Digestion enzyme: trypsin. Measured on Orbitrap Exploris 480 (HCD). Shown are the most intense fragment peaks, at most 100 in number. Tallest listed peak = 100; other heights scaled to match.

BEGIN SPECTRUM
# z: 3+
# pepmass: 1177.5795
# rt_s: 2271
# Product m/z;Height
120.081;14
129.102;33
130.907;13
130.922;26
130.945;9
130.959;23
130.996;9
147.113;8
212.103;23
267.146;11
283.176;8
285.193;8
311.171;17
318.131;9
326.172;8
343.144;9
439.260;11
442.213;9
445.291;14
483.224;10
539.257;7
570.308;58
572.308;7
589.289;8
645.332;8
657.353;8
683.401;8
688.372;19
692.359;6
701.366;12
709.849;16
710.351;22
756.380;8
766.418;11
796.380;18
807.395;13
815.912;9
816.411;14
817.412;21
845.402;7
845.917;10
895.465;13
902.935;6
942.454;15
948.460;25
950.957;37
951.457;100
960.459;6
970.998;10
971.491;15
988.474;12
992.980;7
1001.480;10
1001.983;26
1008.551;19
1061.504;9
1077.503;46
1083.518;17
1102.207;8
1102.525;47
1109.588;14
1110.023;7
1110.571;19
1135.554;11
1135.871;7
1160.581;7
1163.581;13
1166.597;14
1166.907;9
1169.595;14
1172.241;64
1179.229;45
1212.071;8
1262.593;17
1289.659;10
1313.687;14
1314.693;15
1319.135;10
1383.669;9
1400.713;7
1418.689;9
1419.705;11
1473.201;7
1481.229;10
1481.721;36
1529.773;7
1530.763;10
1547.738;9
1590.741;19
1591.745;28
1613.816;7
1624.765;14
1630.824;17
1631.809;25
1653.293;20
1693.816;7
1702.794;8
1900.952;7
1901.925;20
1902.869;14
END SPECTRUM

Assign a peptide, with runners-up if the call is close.
* KVGPGMPVEITGFSETPNVGDELVEMENERAAK	very high, 99%

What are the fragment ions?
570.308 = b6, 1077.503 = y9, 950.957 = y17(2+), 129.102 = y1-H2O, 1591.745 = y14+i, 948.460 = y8, 212.103 = internal GPG, 710.351 = y12(2+)+i, 817.412 = y7, 1008.551 = b10, 1590.741 = y14, 688.372 = y6, 311.171 = internal PNV, 1630.824 = b16, 709.849 = y12(2+), 942.454 = y17-NH3(2+), 1314.693 = b13+i, 1109.588 = b11, 120.081 = imm(F), 816.411 = b16(2+)+i, 1313.687 = b13, 445.291 = y4, 895.465 = b9, 807.395 = b16-NH3(2+), 439.260 = b5, 766.418 = b8, 1001.480 = y18(2+), 1289.659 = y11, 1481.229 = y27(2+), 970.998 = b19(2+), 483.224 = internal PNVGD, 343.144 = internal GPGM, 815.912 = b16(2+), 318.131 = internal SET, 1418.689 = y12, 147.113 = y1, 657.353 = b13(2+), 285.193 = b3, 756.380 = b15-H2O(2+), 326.172 = internal PVE, 645.332 = y11(2+), 1613.816 = b16-NH3, 539.257 = y9(2+), 1400.713 = b14, 1529.773 = b15, 992.980 = y18-NH3(2+), 845.402 = y15(2+), 692.359 = b14-NH3(2+)

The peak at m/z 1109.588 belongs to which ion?
m/z 1109.588: b11, the first 11 residues (KVGPGMPVEIT), charge 1+.

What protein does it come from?
Translation initiation factor IF-2 (infB, B2UQQ3), residues 413 to 445.

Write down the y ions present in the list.
y1, y4, y6, y7, y8, y9, y11, y12, y14, y15, y17, y18 and y27.